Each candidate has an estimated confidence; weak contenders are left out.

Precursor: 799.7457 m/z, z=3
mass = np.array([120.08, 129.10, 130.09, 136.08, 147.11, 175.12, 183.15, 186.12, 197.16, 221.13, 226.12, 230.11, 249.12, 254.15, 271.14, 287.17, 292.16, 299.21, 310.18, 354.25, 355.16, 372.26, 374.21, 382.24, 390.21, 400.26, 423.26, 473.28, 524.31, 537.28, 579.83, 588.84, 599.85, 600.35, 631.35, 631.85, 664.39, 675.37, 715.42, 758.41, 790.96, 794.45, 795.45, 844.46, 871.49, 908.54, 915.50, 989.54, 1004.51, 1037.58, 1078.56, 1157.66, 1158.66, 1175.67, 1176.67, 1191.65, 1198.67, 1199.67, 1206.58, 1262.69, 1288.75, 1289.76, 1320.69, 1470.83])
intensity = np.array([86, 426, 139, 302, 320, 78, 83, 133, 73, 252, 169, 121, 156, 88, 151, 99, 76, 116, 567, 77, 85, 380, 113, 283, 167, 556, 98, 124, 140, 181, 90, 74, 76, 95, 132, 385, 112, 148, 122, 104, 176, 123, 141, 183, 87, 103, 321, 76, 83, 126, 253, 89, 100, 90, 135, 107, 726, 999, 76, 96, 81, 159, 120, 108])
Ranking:
1. FK(+114.04)FPENSLELYAEK(+114.04)VQAR (0.90)
PTMs: a diglycine remnant of ubiquitin on K2 and a diglycine remnant of ubiquitin on K14 | Molecular formula: C108H165N29O33 | Calculated mass: 2396.2125 Da | Precursor mass error: +1.2 ppm | Cleavages seen: 11 of 17 | Source protein: 40S ribosomal protein S3 (A0A0F7SFI7) | Species: Phaffia rhodozyma | Precursor neutral mass: 2396.215 Da | Residues the ladder does not order: F1-K2, P4-L8, Q16-A17
Peak labels: 120.08 -> imm(F), 136.08 -> imm(Y), 175.12 -> y1, 374.21 -> y3, 390.21 -> b2, 473.28 -> y4, 537.28 -> b3, 715.42 -> y5, 844.46 -> y6, 915.50 -> y7, 1004.51 -> y16++, 1078.56 -> y8, 1191.65 -> y9, 1206.58 -> b9, 1320.69 -> y10

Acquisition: In terms of species, the sample is from Phaffia rhodozyma. Recorded for this sample: strain: CBS 6938; genotype: wild type; material: cells; time: 12 h culture; extract: K-ε-GG ubiquitin remnant peptide enrichment. The protease here was trypsin. Fragmentation was carried out by HCD, with Q Exactive HF-X as the instrument.